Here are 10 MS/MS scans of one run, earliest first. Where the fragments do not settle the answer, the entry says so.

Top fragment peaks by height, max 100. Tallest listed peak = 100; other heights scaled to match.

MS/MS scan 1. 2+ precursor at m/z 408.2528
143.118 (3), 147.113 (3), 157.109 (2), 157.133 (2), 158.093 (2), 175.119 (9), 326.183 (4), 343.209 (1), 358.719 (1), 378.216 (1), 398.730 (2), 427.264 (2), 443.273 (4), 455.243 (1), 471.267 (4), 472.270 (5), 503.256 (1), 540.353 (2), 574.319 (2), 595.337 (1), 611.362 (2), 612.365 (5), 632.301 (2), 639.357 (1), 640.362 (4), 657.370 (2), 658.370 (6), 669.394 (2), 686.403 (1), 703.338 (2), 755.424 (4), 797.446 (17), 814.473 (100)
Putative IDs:
- VK(me)ANLEK [tentative]
Fragment annotation:
y(1) 147.113
y(6)(2+) 358.719
b(4) 427.264
b(5) 540.353
y(5) 574.319
b(6) 669.394

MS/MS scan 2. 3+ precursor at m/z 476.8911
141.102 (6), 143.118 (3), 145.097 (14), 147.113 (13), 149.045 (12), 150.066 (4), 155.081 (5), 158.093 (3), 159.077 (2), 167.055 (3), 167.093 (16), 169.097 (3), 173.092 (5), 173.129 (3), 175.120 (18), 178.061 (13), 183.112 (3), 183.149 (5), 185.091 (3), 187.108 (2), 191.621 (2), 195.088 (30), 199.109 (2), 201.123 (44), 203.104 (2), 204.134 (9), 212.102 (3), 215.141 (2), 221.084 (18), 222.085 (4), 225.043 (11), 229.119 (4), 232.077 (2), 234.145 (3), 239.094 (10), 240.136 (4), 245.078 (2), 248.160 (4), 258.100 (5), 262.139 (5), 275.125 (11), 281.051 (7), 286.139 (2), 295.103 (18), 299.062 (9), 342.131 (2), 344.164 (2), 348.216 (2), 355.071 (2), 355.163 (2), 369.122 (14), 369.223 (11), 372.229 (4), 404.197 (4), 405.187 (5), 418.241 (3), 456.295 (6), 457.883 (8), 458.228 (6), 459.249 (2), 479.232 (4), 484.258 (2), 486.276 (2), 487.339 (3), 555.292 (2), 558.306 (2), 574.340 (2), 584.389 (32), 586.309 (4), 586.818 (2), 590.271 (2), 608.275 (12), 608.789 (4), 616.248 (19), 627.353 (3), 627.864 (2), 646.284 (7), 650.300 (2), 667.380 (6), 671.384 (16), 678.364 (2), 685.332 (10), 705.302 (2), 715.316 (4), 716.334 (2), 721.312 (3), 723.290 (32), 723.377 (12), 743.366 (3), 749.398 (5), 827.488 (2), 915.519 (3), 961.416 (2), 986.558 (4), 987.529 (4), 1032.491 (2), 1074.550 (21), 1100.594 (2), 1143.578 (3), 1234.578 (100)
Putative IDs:
- GHC(cam)SC(cam)RPGVSGVR [confident]
Fragment annotation:
y(1)-NH3 158.093
a(2) 167.093
y(1) 175.120
b(3)(2+) 178.061
b(2) 195.088
y(4) 418.241
y(12)(3+) 457.883
y(11)-H2O(2+) 608.789
y(7) 671.384
y(8) 827.488
y(10) 1074.550
y(11) 1234.578

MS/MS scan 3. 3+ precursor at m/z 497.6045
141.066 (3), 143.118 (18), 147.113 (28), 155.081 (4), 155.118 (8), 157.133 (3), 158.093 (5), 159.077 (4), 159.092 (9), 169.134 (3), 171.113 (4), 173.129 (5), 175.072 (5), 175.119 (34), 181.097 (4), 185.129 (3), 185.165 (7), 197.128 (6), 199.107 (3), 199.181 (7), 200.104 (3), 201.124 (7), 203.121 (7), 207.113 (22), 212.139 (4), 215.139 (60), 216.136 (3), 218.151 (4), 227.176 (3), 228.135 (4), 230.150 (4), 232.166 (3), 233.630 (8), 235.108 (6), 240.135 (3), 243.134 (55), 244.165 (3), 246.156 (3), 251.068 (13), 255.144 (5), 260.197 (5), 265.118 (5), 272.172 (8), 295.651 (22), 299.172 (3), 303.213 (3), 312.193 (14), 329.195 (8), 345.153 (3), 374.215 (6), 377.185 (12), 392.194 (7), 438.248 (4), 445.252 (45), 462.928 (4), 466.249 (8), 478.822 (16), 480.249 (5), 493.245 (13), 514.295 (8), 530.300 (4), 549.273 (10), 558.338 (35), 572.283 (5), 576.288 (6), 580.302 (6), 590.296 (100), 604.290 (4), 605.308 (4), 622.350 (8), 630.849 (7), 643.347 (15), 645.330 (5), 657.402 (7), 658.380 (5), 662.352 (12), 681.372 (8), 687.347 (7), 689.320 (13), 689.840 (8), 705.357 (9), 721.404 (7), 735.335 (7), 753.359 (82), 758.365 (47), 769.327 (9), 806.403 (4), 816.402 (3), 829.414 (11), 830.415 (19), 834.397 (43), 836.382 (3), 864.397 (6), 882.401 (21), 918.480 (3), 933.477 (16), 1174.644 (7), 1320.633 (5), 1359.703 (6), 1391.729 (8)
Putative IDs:
- VMSK(me)SSAEVIAQAR [leaning]
Fragment annotation:
y(1)-NH3 158.093
y(1) 175.119
a(2) 203.121
y(2) 246.156
y(3) 374.215
y(4) 445.252
y(5) 558.338
y(12)(2+) 630.849
y(6) 657.402
b(7)-H2O 687.347
b(7) 705.357
a(8) 806.403
b(8) 834.397
b(9) 933.477
y(13) 1391.729

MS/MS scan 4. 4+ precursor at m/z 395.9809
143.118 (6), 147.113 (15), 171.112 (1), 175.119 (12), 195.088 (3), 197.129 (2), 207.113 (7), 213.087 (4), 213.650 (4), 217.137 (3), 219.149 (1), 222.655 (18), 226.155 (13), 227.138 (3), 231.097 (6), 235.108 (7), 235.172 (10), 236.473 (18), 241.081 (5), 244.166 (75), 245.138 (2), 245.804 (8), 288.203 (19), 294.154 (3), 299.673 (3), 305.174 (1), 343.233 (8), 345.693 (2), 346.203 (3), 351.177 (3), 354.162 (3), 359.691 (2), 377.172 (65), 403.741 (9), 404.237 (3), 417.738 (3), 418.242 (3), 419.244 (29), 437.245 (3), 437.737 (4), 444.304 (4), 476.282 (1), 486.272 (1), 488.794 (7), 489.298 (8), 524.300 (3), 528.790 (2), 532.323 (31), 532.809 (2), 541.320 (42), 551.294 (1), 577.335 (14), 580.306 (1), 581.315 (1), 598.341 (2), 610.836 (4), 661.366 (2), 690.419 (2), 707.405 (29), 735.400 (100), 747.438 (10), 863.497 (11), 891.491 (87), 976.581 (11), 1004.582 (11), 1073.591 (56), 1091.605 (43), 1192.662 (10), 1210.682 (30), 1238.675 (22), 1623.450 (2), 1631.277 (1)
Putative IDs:
- RLRN(deam)GHVGISFVPK [fairly confident]
- RLR(cit)NGHVGISFVPK [doubtful]
Fragment annotation, taking the likeliest candidate:
int(GI-CO) 143.118
y(1) 147.113
int(GI) 171.112
int(GH) 195.088
int(VP) 197.129
int(SF-CO) 207.113
b(3)(2+) 213.650
y(2)-H2O 226.155
y(2)-NH3 227.138
int(SF) 235.108
y(2) 244.166
b(6)(3+) 245.804
int(GHV) 294.154
b(5)(2+) 299.673
y(3) 343.233
int(GHVG) 351.177
b(6)-NH3(2+) 359.691
b(7)(2+) 417.738
b(7)(2+) 13C 418.242
b(8)-H2O(2+) 437.245
b(8)-NH3(2+) 437.737
b(4) 541.320
y(5) 577.335
b(5)-NH3 581.315
b(5) 598.341
b(11)-H2O(2+) 610.836
y(6) 690.419
a(6) 707.405
b(6) 735.400
y(7) 747.438
a(8) 863.497
b(8) 891.491
a(9) 976.581
b(9) 1004.582
b(10)-H2O 1073.591
b(10) 1091.605
a(11) 1210.682
b(11) 1238.675

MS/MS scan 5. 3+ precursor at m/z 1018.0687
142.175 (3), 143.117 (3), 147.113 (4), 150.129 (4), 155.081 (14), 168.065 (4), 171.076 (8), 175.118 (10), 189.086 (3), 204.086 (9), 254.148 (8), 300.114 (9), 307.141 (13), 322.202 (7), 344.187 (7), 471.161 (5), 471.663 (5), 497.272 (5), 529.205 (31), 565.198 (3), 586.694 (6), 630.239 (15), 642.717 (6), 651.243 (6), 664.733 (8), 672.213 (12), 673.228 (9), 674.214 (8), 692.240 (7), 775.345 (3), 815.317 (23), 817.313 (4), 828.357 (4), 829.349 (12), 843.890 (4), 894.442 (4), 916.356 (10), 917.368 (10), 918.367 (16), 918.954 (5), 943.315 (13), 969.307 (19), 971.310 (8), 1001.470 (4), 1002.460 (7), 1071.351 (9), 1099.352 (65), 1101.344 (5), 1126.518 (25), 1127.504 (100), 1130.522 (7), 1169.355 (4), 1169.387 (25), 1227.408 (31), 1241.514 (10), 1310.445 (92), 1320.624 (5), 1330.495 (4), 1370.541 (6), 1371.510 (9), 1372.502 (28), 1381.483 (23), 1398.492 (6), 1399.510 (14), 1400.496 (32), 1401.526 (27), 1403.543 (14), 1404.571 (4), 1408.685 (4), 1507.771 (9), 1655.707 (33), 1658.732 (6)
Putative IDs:
- C(pyrocam)RPC(cam)DC(cam)HEAGTAPGVC(cam)DPLTGQC(cam)YC(cam)K [tentative]
Fragment annotation:
y(1) 147.113
int(PGV) 254.148
b(2) 300.114
y(2) 307.141
int(PLTGQ) 497.272
int(PGVC(cam)D) 529.205
y(4) 630.239
b(5) 672.213
y(6) 815.317
b(15)-H2O(2+) 817.313
y(7) 916.356
y(7) 13C 917.368
y(24)(3+) 918.367
b(7) 969.307
y(9) 1126.518
b(9) 1169.387
y(10) 1241.514
b(11)-NH3 1310.445
b(12)-NH3 1381.483
b(12) 1398.492

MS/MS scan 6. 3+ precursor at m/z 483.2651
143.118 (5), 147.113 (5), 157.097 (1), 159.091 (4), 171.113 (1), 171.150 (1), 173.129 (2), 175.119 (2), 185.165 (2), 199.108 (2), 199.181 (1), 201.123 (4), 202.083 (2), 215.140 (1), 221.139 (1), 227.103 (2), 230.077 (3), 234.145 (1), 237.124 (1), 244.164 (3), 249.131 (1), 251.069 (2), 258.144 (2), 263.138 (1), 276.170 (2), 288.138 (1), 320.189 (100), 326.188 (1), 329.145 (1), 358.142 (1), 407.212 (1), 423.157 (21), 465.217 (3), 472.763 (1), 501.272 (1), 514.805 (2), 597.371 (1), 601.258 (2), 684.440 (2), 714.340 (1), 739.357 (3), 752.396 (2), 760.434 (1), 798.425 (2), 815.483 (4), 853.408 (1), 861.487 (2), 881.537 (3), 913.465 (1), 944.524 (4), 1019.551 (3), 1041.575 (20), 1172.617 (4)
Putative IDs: unidentified

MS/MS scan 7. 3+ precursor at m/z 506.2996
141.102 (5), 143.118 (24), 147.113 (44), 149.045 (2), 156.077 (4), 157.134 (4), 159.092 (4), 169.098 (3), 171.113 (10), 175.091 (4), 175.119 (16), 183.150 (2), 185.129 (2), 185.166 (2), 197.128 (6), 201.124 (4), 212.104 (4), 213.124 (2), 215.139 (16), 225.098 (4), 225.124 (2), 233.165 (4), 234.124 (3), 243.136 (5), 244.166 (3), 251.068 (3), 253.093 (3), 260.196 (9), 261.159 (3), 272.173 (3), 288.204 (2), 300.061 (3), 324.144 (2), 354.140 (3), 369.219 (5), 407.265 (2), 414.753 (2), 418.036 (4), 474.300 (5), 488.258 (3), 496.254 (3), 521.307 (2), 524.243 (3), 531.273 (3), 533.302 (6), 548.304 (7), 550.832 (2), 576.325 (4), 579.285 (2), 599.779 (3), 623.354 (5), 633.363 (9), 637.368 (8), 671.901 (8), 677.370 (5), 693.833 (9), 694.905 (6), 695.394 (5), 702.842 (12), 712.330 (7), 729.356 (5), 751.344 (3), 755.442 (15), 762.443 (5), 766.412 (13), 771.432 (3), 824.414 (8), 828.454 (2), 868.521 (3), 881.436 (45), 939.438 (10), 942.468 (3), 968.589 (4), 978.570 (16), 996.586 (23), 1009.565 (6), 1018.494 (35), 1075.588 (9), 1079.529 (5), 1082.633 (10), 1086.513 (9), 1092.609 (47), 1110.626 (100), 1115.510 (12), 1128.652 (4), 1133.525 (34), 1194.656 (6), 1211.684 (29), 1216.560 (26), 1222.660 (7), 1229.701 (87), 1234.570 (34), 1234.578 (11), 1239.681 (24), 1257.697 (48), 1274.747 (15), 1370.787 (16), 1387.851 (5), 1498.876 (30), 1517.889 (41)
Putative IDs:
- ELVRK(me)DLQNFLK [leaning]
- ELVR(me)KDLQNFLK [doubtful]
- ELVRKD(me)LQNFLK [doubtful]
Fragment annotation, taking the likeliest candidate:
y(1) 147.113
a(2) 215.139
b(2)-H2O 225.124
b(2) 243.136
y(2) 260.196
y(4)(2+) 261.159
b(6)-H2O(2+) 369.219
y(3) 407.265
y(4) 521.307
b(11)-NH3(2+) 677.370
b(6) 755.442
y(6) 762.443
b(7) 868.521
a(8) 968.589
b(8)-H2O 978.570
b(8) 996.586
a(9) 1082.633
b(9)-H2O 1092.609
b(9) 1110.626
a(10) 1229.701
b(10)-H2O 1239.681
b(10) 1257.697
y(10) 1274.747
b(11) 1370.787
y(11) 1387.851

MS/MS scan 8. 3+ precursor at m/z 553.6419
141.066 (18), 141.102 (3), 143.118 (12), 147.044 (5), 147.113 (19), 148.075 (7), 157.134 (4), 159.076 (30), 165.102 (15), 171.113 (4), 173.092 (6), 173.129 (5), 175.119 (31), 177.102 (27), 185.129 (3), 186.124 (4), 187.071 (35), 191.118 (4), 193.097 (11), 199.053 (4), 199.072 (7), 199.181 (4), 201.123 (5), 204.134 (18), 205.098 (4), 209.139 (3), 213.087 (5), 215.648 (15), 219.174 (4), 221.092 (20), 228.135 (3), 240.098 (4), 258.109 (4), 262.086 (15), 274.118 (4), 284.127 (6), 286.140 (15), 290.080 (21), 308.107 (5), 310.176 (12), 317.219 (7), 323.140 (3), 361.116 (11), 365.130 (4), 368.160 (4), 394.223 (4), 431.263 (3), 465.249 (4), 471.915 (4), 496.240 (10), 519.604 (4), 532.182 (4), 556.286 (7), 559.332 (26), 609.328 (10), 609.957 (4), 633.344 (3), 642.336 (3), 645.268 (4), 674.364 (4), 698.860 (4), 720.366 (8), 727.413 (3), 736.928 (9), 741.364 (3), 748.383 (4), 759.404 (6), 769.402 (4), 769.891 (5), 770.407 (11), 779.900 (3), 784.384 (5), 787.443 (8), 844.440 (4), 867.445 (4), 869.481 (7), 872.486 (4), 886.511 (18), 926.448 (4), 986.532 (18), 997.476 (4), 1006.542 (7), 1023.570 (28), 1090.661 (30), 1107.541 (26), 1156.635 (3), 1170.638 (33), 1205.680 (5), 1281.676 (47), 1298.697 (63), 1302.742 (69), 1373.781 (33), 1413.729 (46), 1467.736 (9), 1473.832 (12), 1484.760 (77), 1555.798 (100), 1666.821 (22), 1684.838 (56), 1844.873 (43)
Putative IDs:
- GEVAPDAK(me)SFVLNLGK [leaning]
Fragment annotation:
y(1) 147.113
a(2) 159.076
y(2)-H2O 186.124
b(2) 187.071
y(2) 204.134
b(3) 286.140
y(3) 317.219
y(4) 431.263
y(14)(2+) 736.928
y(10) 1090.661
y(11) 1205.680
y(12) 1302.742
y(13) 1373.781

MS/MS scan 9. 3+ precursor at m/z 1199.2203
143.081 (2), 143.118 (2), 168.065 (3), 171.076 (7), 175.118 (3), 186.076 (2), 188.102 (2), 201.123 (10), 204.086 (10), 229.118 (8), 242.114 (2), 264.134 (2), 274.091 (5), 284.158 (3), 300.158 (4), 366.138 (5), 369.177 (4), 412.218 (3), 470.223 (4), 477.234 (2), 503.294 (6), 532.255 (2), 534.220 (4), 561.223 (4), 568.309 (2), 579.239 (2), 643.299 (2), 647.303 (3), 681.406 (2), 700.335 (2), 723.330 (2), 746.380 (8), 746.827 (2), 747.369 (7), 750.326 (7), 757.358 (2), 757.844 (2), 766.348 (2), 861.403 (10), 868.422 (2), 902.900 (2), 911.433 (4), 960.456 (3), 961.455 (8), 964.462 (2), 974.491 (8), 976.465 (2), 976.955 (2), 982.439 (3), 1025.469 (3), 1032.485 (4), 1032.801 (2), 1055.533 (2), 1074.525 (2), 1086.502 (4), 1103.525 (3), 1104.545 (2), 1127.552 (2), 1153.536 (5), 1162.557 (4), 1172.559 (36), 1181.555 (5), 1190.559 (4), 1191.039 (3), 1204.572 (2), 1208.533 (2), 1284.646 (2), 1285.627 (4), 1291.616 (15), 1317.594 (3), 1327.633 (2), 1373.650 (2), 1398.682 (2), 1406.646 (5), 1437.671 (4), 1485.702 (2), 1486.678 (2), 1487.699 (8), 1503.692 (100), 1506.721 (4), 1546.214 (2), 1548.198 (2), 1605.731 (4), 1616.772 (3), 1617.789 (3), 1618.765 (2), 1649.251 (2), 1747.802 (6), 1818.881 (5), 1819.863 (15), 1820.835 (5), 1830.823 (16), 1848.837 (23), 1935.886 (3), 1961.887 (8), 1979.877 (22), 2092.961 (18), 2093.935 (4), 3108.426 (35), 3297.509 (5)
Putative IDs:
- DIASTPHELYRN(deam)DYATMLPDSTEIDQDTINR [leaning]
- DIASTPHELYR(cit)NDYATMLPDSTEIDQDTINR [doubtful]
Fragment annotation, taking the likeliest candidate:
y(1) 175.118
a(2) 201.123
b(2) 229.118
b(3) 300.158
b(4)-H2O 369.177
b(5)-H2O 470.223
y(4) 503.294
y(6) 746.380
b(13)(2+) 757.358
y(7) 861.403
y(17)(2+) 960.456
b(9) 964.462
y(8) 974.491
y(9)-NH3 1086.502
y(9) 1103.525
b(10) 1127.552
y(10) 1204.572
y(11) 1291.616
b(12) 1398.682
y(12) 1406.646
y(24)(2+) 1437.671
y(13)-H2O 1485.702
y(13)-NH3 1486.678
y(13) 1503.692
y(26)-NH3(2+) 1546.214
y(14) 1616.772
y(14) 13C 1617.789
b(15) 1747.802
a(16) 1820.835
b(16)-H2O 1830.823
b(16) 1848.837
b(17)-H2O 1961.887
b(17) 1979.877
b(18) 2092.961
y(26) 3108.426

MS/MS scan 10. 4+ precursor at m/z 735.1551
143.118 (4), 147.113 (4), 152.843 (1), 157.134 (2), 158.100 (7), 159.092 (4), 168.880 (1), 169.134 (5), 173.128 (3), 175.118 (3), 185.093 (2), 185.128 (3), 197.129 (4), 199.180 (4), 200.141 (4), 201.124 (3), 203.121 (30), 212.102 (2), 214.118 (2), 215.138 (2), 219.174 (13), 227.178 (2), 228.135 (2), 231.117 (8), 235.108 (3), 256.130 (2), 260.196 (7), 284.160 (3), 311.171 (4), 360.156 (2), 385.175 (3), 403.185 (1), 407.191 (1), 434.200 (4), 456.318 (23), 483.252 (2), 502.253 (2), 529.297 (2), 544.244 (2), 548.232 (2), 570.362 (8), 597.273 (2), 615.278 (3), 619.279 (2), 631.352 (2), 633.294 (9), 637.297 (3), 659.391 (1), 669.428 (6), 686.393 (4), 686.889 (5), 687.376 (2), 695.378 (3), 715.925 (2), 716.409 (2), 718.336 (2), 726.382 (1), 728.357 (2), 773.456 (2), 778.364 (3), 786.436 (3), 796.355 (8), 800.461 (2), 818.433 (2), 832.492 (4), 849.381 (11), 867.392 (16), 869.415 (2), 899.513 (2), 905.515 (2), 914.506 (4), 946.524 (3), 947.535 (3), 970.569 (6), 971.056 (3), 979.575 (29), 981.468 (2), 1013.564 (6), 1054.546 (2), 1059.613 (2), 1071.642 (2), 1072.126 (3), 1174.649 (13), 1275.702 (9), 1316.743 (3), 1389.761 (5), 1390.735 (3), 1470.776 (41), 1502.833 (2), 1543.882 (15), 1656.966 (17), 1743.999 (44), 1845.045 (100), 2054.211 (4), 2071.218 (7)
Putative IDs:
- MVETTAYALLTSLNLK(me)DINYVNPVIK [fairly confident]
Fragment annotation:
y(1) 147.113
int(AL-CO) 157.134
int(PV-CO) 169.134
int(SL-CO) 173.128
int(AL) 185.128
int(PV) 197.129
int(LN-CO) 200.141
int(SL) 201.124
a(2) 203.121
int(NP) 212.102
int(VN) 214.118
int(LT) 215.138
int(LN) 228.135
b(2) 231.117
int(AY) 235.108
y(2) 260.196
int(VNP) 311.171
b(3) 360.156
int(ETTA) 403.185
int(TAYA) 407.191
y(4) 456.318
b(5)-H2O 544.244
y(5) 570.362
b(6)-H2O 615.278
b(6) 633.294
y(6) 669.428
b(7) 796.355
y(7) 832.492
b(8)-H2O 849.381
b(8) 867.392
y(16)-NH3(2+) 914.506
y(17)-H2O(2+) 970.569
y(17)-NH3(2+) 971.056
y(17)(2+) 979.575
y(9) 1059.613
y(10) 1174.649
y(13) 1543.882
y(14) 1656.966
y(15) 1743.999
y(16) 1845.045
y(18) 2071.218

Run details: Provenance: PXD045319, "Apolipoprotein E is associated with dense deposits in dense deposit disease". The sample originates from Homo sapiens. The sample: material: laser-microdissected glomeruli (FFPE kidney biopsy); clinical group: C3 glomerulonephritis. Digestion of the proteins employed trypsin.